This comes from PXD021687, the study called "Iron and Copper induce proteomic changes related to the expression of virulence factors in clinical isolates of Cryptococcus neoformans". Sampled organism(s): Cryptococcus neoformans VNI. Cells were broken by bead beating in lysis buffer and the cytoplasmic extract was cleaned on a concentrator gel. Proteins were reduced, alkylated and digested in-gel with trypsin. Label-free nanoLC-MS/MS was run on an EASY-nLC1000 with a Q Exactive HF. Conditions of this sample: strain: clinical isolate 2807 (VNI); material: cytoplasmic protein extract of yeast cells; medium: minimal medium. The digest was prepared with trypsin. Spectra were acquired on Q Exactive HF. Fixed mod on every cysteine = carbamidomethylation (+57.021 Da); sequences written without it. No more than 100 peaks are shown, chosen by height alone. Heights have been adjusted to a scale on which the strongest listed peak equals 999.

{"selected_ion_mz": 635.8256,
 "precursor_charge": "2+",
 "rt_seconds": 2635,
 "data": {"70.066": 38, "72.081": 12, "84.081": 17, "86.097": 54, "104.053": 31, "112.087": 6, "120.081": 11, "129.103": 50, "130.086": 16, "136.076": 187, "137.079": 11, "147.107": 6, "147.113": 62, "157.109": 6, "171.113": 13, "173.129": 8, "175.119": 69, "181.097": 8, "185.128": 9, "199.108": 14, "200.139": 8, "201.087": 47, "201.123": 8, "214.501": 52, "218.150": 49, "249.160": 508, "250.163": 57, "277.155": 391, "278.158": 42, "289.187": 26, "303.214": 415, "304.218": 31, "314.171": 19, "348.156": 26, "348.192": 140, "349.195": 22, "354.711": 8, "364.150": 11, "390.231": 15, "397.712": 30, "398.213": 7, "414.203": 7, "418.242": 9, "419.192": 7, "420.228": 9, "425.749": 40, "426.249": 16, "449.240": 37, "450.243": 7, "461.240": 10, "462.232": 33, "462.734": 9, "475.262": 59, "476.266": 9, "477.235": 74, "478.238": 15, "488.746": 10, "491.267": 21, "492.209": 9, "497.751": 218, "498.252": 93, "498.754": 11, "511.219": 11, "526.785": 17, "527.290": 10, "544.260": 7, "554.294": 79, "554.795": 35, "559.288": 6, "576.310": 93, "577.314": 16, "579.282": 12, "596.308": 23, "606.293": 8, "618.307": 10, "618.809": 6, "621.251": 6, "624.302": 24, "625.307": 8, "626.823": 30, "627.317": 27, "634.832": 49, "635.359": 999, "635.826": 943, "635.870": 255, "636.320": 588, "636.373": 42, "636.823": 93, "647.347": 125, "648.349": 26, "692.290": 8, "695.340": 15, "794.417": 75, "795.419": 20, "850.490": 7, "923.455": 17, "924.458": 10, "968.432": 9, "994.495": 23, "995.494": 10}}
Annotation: 175.119 [y1+ +R] | 303.214 [y2+ +K] | 418.242 [y3+ +D] | 475.262 [y4+ +G] | 576.310 [y5+ +T] | 647.347 [y6+ +A] | 794.417 [y7+ +F] | 397.712 [y7++] | 923.455 [y8+ +E] | 462.232 [y8++] | 994.495 [y9+ +A] | 497.751 [y9++] | 554.294 [y10++ +L] | 277.155 [b2+ +YL] | 348.192 [b3+ +A] | 477.235 [b4+ +E] | 624.302 [b5+ +F] | 695.340 [b6+ +A] | 968.432 [b9+ +TGD] | 157.109 [y1-H2O+] | 559.288 [y5-NH3+] | 488.746 [y9-H2O++] | 606.293 [b5-H2O+] | 249.160 [a2+] | 449.240 [a4+] | 596.308 [a5+] | 626.823 [p-H2O++] | 627.317 [p-NH3++] | 635.826 [p++] | 185.128 [internal-LA] | 201.087 [internal-AE] | 314.171 [internal-LAE] | 348.156 [internal-AEF] | 419.192 [internal-AEFA] | 461.240 [internal-LAEF] | 84.081 [imm K-NH3] | 86.097 [imm L/I] | 112.087 [imm R-NH3] | 120.081 [imm F] | 136.076 [imm Y] | 137.079 [imm Y isotope] | 250.163 [a2+ isotope] | 278.158 [b2+ isotope] | 304.218 [y2+ isotope] | 349.195 [b3+ isotope] | 398.213 [y7++ isotope] | 450.243 [a4+ isotope] | 462.734 [y8++ isotope] | 476.266 [y4+ isotope] | 478.238 [b4+ isotope] | 498.252 [y9++ isotope] | 498.754 [y9++ 2nd isotope] | 554.795 [y10++ isotope] | 577.314 [y5+ isotope] | 625.307 [b5+ isotope] | 648.349 [y6+ isotope] | 795.419 [y7+ isotope] | 924.458 [y8+ isotope] | 995.494 [y9+ isotope]
Assignment: YLAEFATGDKR
Chance of being right: 99%
Modified residues: none | Elemental formula: C57H87N15O18 | Theoretical neutral mass: 1269.6354 Da | Precursor mass error: +1.0 ppm | Explained intensity: 62% | Cleavages seen: 10 of 10 | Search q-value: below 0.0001